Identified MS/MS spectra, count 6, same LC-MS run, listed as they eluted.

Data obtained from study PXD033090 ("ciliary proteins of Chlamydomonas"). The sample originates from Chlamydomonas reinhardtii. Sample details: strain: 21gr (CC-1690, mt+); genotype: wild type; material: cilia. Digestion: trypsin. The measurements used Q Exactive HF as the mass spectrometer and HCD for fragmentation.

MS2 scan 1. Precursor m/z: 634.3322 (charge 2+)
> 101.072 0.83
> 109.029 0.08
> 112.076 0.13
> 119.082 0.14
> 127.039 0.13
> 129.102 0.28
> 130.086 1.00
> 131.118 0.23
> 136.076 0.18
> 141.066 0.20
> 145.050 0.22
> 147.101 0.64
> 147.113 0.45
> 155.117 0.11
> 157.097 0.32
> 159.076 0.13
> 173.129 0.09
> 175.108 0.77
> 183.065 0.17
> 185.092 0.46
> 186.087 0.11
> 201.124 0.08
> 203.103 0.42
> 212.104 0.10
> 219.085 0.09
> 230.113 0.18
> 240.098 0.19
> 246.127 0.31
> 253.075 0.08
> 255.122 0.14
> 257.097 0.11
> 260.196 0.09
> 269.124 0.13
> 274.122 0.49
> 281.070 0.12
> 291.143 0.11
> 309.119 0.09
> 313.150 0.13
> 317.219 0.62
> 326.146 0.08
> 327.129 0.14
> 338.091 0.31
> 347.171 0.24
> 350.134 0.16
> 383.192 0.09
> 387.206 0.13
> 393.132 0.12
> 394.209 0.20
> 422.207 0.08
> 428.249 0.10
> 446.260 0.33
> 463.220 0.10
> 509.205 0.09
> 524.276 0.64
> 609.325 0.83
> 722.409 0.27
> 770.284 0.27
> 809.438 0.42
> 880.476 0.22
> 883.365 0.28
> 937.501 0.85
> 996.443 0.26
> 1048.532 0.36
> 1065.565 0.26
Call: TTQGASIYEGLK (near certain, 99%)
Peaks accounted for:
> 101.072 0.83 imm Q
> 109.029 0.08 none
> 112.076 0.13 none
> 119.082 0.14 none
> 127.039 0.13 none
> 129.102 0.28 y1-H2O
> 130.086 1.00 y1-NH3
> 131.118 0.23 none
> 136.076 0.18 imm Y
> 141.066 0.20 internal AS-H2O
> 145.050 0.22 none
> 147.101 0.64 none
> 147.113 0.45 y1
> 155.117 0.11 none
> 157.097 0.32 none
> 159.076 0.13 internal AS
> 173.129 0.09 internal SI-CO
> 175.108 0.77 a2
> 183.065 0.17 none
> 185.092 0.46 b2-H2O
> 186.087 0.11 internal QG
> 201.124 0.08 internal SI
> 203.103 0.42 b2
> 212.104 0.10 internal TQ-H2O
> 219.085 0.09 none
> 230.113 0.18 internal TQ
> 240.098 0.19 none
> 246.127 0.31 none
> 253.075 0.08 none
> 255.122 0.14 none
> 257.097 0.11 none
> 260.196 0.09 y2
> 269.124 0.13 none
> 274.122 0.49 none
> 281.070 0.12 none
> 291.143 0.11 none
> 309.119 0.09 none
> 313.150 0.13 b3-H2O
> 317.219 0.62 y3
> 326.146 0.08 none
> 327.129 0.14 none
> 338.091 0.31 none
> 347.171 0.24 none
> 350.134 0.16 internal YEG
> 383.192 0.09 none
> 387.206 0.13 none
> 393.132 0.12 none
> 394.209 0.20 none
> 422.207 0.08 none
> 428.249 0.10 y4-H2O
> 446.260 0.33 y4
> 463.220 0.10 internal IYEG
> 509.205 0.09 none
> 524.276 0.64 y10-H2O++
> 609.325 0.83 y5
> 722.409 0.27 y6
> 770.284 0.27 none
> 809.438 0.42 y7
> 880.476 0.22 y8
> 883.365 0.28 none
> 937.501 0.85 y9
> 996.443 0.26 none
> 1048.532 0.36 y10-NH3
> 1065.565 0.26 y10

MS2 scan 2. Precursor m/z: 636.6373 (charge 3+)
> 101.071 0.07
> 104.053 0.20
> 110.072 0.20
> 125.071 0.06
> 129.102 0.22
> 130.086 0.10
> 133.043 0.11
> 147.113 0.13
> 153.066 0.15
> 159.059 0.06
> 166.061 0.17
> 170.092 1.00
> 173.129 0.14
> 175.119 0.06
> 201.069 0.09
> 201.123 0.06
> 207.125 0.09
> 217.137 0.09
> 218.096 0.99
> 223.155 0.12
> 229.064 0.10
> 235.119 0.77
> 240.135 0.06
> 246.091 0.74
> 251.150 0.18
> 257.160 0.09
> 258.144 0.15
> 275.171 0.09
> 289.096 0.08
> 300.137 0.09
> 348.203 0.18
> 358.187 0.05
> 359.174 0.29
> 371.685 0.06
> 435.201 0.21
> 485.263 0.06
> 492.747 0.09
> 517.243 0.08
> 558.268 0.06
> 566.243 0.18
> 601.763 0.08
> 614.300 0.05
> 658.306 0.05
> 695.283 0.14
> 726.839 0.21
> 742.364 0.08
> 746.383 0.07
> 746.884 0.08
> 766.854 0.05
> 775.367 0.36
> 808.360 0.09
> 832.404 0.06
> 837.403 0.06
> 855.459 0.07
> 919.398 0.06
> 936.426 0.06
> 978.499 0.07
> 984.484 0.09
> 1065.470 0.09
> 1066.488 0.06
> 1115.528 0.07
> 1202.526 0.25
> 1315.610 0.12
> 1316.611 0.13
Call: NMLPHLHEQLEMC[Carbamidomethyl]QK (near certain, 99%)
Peaks accounted for:
> 101.071 0.07 imm Q
> 104.053 0.20 imm M
> 110.072 0.20 imm H
> 125.071 0.06 none
> 129.102 0.22 y1-H2O
> 130.086 0.10 y1-NH3
> 133.043 0.11 imm C(cam)
> 147.113 0.13 y1
> 153.066 0.15 none
> 159.059 0.06 none
> 166.061 0.17 none
> 170.092 1.00 none
> 173.129 0.14 none
> 175.119 0.06 none
> 201.069 0.09 none
> 201.123 0.06 none
> 207.125 0.09 internal PH-CO
> 217.137 0.09 none
> 218.096 0.99 a2
> 223.155 0.12 internal HL-CO
> 229.064 0.10 b2-NH3
> 235.119 0.77 internal PH
> 240.135 0.06 none
> 246.091 0.74 b2
> 251.150 0.18 internal HL
> 257.160 0.09 y2-H2O
> 258.144 0.15 y2-NH3
> 275.171 0.09 y2
> 289.096 0.08 internal C[Carbamidomethyl]Q
> 300.137 0.09 none
> 348.203 0.18 internal LPH
> 358.187 0.05 none
> 359.174 0.29 b3
> 371.685 0.06 none
> 435.201 0.21 y3
> 485.263 0.06 internal PHLH
> 492.747 0.09 none
> 517.243 0.08 y12+++
> 558.268 0.06 none
> 566.243 0.18 y4
> 601.763 0.08 y9++
> 614.300 0.05 internal PHLHE
> 658.306 0.05 y10++
> 695.283 0.14 y5
> 726.839 0.21 y11++
> 742.364 0.08 internal PHLHEQ
> 746.383 0.07 none
> 746.884 0.08 none
> 766.854 0.05 y12-NH3++
> 775.367 0.36 y12++
> 808.360 0.09 y6
> 832.404 0.06 none
> 837.403 0.06 none
> 855.459 0.07 none
> 919.398 0.06 y7-NH3
> 936.426 0.06 y7
> 978.499 0.07 none
> 984.484 0.09 none
> 1065.470 0.09 y8
> 1066.488 0.06 none
> 1115.528 0.07 none
> 1202.526 0.25 y9
> 1315.610 0.12 y10
> 1316.611 0.13 y10 iso1

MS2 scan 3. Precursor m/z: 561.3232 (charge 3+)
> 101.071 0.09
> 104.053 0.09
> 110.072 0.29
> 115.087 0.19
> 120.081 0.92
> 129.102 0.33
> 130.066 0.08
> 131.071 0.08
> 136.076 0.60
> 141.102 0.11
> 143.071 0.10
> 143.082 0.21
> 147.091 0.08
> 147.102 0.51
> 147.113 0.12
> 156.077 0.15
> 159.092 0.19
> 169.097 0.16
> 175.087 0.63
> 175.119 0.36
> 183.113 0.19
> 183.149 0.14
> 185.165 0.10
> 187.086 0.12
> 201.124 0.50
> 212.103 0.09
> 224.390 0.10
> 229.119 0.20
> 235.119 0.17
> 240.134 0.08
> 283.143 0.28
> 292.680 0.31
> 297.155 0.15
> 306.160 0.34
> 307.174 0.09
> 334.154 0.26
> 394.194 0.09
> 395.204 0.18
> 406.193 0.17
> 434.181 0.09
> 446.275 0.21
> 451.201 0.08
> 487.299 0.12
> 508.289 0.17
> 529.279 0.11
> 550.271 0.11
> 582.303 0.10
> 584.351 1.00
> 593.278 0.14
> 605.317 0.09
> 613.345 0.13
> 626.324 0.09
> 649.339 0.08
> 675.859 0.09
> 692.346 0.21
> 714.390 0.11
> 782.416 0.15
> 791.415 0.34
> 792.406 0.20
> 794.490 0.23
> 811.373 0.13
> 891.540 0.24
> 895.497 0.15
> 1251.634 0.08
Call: AAAANGHVVPPLPAQLR (near certain, 99%)
Peaks accounted for:
> 101.071 0.09 imm Q
> 104.053 0.09 none
> 110.072 0.29 imm H
> 115.087 0.19 a2
> 120.081 0.92 none
> 129.102 0.33 none
> 130.066 0.08 none
> 131.071 0.08 none
> 136.076 0.60 none
> 141.102 0.11 none
> 143.071 0.10 none
> 143.082 0.21 b2
> 147.091 0.08 none
> 147.102 0.51 none
> 147.113 0.12 none
> 156.077 0.15 none
> 159.092 0.19 none
> 169.097 0.16 none
> 175.087 0.63 none
> 175.119 0.36 y1
> 183.113 0.19 none
> 183.149 0.14 none
> 185.165 0.10 none
> 187.086 0.12 none
> 201.124 0.50 none
> 212.103 0.09 none
> 224.390 0.10 none
> 229.119 0.20 none
> 235.119 0.17 none
> 240.134 0.08 none
> 283.143 0.28 none
> 292.680 0.31 y5++
> 297.155 0.15 internal PAQ
> 306.160 0.34 none
> 307.174 0.09 none
> 334.154 0.26 none
> 394.194 0.09 none
> 395.204 0.18 none
> 406.193 0.17 none
> 434.181 0.09 none
> 446.275 0.21 y8++
> 451.201 0.08 none
> 487.299 0.12 y4
> 508.289 0.17 none
> 529.279 0.11 none
> 550.271 0.11 none
> 582.303 0.10 none
> 584.351 1.00 y5
> 593.278 0.14 b7
> 605.317 0.09 none
> 613.345 0.13 none
> 626.324 0.09 none
> 649.339 0.08 none
> 675.859 0.09 none
> 692.346 0.21 b8
> 714.390 0.11 none
> 782.416 0.15 none
> 791.415 0.34 b9
> 792.406 0.20 none
> 794.490 0.23 y7
> 811.373 0.13 none
> 891.540 0.24 y8
> 895.497 0.15 none
> 1251.634 0.08 none

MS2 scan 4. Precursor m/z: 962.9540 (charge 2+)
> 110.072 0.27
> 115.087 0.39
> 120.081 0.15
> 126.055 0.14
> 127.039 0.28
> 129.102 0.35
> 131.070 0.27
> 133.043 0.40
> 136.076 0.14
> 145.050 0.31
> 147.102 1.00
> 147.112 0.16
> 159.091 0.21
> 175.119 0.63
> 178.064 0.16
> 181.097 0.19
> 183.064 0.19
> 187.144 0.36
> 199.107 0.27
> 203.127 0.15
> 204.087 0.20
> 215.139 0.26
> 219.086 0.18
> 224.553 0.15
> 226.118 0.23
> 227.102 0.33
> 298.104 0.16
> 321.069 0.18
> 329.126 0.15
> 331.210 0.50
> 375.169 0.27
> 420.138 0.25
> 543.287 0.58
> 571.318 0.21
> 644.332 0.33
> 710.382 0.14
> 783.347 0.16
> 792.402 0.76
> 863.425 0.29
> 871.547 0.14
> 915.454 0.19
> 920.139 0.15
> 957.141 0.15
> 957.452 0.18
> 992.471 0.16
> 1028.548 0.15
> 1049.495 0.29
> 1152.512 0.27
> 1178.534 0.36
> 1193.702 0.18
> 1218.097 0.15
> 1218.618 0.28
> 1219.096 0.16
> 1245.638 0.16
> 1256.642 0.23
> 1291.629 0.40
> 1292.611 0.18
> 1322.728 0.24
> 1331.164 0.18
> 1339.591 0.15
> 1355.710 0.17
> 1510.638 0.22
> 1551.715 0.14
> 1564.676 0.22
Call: TLC[Carbamidomethyl]C[Carbamidomethyl]VLENYQTPDGVR (near certain, 99%)
Peaks accounted for:
> 110.072 0.27 none
> 115.087 0.39 none
> 120.081 0.15 none
> 126.055 0.14 none
> 127.039 0.28 none
> 129.102 0.35 none
> 131.070 0.27 none
> 133.043 0.40 imm C(cam)
> 136.076 0.14 imm Y
> 145.050 0.31 none
> 147.102 1.00 none
> 147.112 0.16 none
> 159.091 0.21 none
> 175.119 0.63 y1
> 178.064 0.16 none
> 181.097 0.19 none
> 183.064 0.19 none
> 187.144 0.36 a2
> 199.107 0.27 none
> 203.127 0.15 none
> 204.087 0.20 none
> 215.139 0.26 b2
> 219.086 0.18 none
> 224.553 0.15 none
> 226.118 0.23 none
> 227.102 0.33 none
> 298.104 0.16 none
> 321.069 0.18 none
> 329.126 0.15 none
> 331.210 0.50 y3
> 375.169 0.27 b3
> 420.138 0.25 internal C[Carbamidomethyl]C[Carbamidomethyl]V
> 543.287 0.58 y5
> 571.318 0.21 none
> 644.332 0.33 y6
> 710.382 0.14 none
> 783.347 0.16 none
> 792.402 0.76 none
> 863.425 0.29 none
> 871.547 0.14 none
> 915.454 0.19 none
> 920.139 0.15 none
> 957.141 0.15 none
> 957.452 0.18 none
> 992.471 0.16 none
> 1028.548 0.15 none
> 1049.495 0.29 y9
> 1152.512 0.27 none
> 1178.534 0.36 y10
> 1193.702 0.18 none
> 1218.097 0.15 none
> 1218.618 0.28 none
> 1219.096 0.16 none
> 1245.638 0.16 none
> 1256.642 0.23 none
> 1291.629 0.40 y11
> 1292.611 0.18 none
> 1322.728 0.24 none
> 1331.164 0.18 none
> 1339.591 0.15 none
> 1355.710 0.17 none
> 1510.638 0.22 none
> 1551.715 0.14 none
> 1564.676 0.22 none

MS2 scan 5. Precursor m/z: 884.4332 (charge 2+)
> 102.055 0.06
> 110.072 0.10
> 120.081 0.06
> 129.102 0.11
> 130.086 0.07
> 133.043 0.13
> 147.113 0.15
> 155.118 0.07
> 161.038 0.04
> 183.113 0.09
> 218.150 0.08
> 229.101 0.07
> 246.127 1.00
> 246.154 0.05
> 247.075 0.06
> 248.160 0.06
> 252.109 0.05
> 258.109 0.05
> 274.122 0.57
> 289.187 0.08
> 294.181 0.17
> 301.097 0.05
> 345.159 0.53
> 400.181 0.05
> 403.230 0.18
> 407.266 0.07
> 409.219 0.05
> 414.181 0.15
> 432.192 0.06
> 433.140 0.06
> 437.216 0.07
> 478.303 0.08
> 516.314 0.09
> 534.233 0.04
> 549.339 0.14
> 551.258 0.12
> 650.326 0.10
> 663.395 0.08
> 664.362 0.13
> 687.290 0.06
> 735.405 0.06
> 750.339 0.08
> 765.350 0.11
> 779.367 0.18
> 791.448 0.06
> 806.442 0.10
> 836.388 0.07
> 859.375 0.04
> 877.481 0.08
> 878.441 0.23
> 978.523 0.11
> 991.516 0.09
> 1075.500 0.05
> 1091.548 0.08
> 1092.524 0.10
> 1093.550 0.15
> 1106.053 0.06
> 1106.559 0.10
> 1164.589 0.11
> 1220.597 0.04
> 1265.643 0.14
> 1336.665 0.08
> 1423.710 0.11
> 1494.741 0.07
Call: C[Carbamidomethyl]LASATADTAAADAAIFK (near certain, 99%)
Peaks accounted for:
> 102.055 0.06 none
> 110.072 0.10 none
> 120.081 0.06 imm F
> 129.102 0.11 y1-H2O
> 130.086 0.07 y1-NH3
> 133.043 0.13 a1
> 147.113 0.15 y1
> 155.118 0.07 none
> 161.038 0.04 none
> 183.113 0.09 none
> 218.150 0.08 none
> 229.101 0.07 none
> 246.127 1.00 a2
> 246.154 0.05 none
> 247.075 0.06 none
> 248.160 0.06 none
> 252.109 0.05 none
> 258.109 0.05 internal AAD
> 274.122 0.57 b2
> 289.187 0.08 none
> 294.181 0.17 y2
> 301.097 0.05 none
> 345.159 0.53 b3
> 400.181 0.05 none
> 403.230 0.18 none
> 407.266 0.07 y3
> 409.219 0.05 none
> 414.181 0.15 b4-H2O
> 432.192 0.06 b4
> 433.140 0.06 none
> 437.216 0.07 none
> 478.303 0.08 y4
> 516.314 0.09 none
> 534.233 0.04 none
> 549.339 0.14 y5
> 551.258 0.12 none
> 650.326 0.10 none
> 663.395 0.08 none
> 664.362 0.13 y6
> 687.290 0.06 none
> 735.405 0.06 y7
> 750.339 0.08 none
> 765.350 0.11 none
> 779.367 0.18 none
> 791.448 0.06 none
> 806.442 0.10 y8
> 836.388 0.07 none
> 859.375 0.04 none
> 877.481 0.08 y9
> 878.441 0.23 none
> 978.523 0.11 y10
> 991.516 0.09 none
> 1075.500 0.05 none
> 1091.548 0.08 none
> 1092.524 0.10 none
> 1093.550 0.15 y11
> 1106.053 0.06 none
> 1106.559 0.10 none
> 1164.589 0.11 y12
> 1220.597 0.04 none
> 1265.643 0.14 y13
> 1336.665 0.08 y14
> 1423.710 0.11 y15
> 1494.741 0.07 y16

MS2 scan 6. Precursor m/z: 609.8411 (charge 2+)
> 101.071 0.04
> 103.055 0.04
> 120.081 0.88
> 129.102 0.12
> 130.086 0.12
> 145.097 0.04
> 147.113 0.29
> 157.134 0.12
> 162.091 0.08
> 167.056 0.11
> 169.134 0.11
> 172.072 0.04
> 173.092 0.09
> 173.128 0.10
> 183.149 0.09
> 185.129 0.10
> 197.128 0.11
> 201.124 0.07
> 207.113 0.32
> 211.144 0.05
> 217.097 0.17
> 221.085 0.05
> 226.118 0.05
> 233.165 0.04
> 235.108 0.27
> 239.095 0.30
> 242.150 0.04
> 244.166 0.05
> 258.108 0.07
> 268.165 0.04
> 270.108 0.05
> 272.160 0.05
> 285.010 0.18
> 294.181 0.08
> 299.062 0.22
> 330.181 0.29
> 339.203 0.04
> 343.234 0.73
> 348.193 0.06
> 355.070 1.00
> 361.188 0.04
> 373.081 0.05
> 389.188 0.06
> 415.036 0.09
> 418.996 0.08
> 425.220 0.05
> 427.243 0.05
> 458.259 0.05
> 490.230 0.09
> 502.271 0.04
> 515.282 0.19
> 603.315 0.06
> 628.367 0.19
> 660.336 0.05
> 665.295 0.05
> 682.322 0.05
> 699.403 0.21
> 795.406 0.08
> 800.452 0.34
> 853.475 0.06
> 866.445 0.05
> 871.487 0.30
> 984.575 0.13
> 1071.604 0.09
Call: FSLATALGDPVK (near certain, 99%)
Peaks accounted for:
> 101.071 0.04 none
> 103.055 0.04 none
> 120.081 0.88 imm F
> 129.102 0.12 y1-H2O
> 130.086 0.12 y1-NH3
> 145.097 0.04 internal AT-CO
> 147.113 0.29 y1
> 157.134 0.12 internal LA-CO
> 162.091 0.08 none
> 167.056 0.11 none
> 169.134 0.11 internal PV-CO
> 172.072 0.04 none
> 173.092 0.09 internal AT
> 173.128 0.10 internal SL-CO
> 183.149 0.09 none
> 185.129 0.10 internal LA
> 197.128 0.11 internal PV
> 201.124 0.07 internal SL
> 207.113 0.32 a2
> 211.144 0.05 none
> 217.097 0.17 b2-H2O
> 221.085 0.05 none
> 226.118 0.05 none
> 233.165 0.04 none
> 235.108 0.27 b2
> 239.095 0.30 none
> 242.150 0.04 internal ALG
> 244.166 0.05 none
> 258.108 0.07 none
> 268.165 0.04 none
> 270.108 0.05 internal GDP
> 272.160 0.05 internal SLA
> 285.010 0.18 none
> 294.181 0.08 none
> 299.062 0.22 none
> 330.181 0.29 b3-H2O
> 339.203 0.04 none
> 343.234 0.73 y3
> 348.193 0.06 b3
> 355.070 1.00 none
> 361.188 0.04 none
> 373.081 0.05 none
> 389.188 0.06 none
> 415.036 0.09 none
> 418.996 0.08 none
> 425.220 0.05 none
> 427.243 0.05 y9-H2O++
> 458.259 0.05 y4
> 490.230 0.09 none
> 502.271 0.04 b5-H2O
> 515.282 0.19 y5
> 603.315 0.06 none
> 628.367 0.19 y6
> 660.336 0.05 none
> 665.295 0.05 none
> 682.322 0.05 none
> 699.403 0.21 y7
> 795.406 0.08 none
> 800.452 0.34 y8
> 853.475 0.06 y9-H2O
> 866.445 0.05 none
> 871.487 0.30 y9
> 984.575 0.13 y10
> 1071.604 0.09 y11